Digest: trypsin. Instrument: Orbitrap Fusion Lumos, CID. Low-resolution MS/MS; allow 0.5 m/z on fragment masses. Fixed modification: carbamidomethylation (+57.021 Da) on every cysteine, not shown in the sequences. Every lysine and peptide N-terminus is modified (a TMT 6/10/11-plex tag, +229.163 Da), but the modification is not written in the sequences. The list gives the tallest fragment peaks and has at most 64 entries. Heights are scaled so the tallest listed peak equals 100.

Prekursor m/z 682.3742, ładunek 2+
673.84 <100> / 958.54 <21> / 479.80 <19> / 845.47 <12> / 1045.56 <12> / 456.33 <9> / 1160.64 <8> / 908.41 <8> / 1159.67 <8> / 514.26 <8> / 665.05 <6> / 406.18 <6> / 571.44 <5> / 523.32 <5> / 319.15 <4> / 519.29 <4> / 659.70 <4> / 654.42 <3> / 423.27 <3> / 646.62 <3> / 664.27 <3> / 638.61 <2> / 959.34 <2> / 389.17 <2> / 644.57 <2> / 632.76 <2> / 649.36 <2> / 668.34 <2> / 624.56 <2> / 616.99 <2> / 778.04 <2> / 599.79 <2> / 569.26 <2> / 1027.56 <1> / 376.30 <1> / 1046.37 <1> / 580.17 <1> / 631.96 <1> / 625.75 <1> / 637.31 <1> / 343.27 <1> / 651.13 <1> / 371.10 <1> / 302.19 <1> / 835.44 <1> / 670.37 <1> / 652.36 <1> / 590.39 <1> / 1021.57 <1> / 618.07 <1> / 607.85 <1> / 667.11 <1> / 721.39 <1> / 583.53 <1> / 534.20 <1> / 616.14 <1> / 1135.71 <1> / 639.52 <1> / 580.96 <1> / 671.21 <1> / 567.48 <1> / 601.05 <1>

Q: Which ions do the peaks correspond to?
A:
319.15: y2+ +NW
406.18: y3+ +S
519.29: y4+ +L
908.41: y7+ +PEY
456.33: b2+ +IL
845.47: b5+ +PEY
958.54: b6+ +L
1045.56: b7+ +S
1159.67: b8+ +N
389.17: y3-NH3+
664.27: y5-H2O+
654.42: a4+
673.84: p-H2O++
1046.37: b7+ M+1

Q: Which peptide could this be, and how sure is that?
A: ILPEYLSNW
Reliability: near certain, 99%
Competing matches: none

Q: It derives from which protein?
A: Apoptosis-inducing factor 1, mitochondrial (Aifm1, Q9JM53), residues 342 to 350.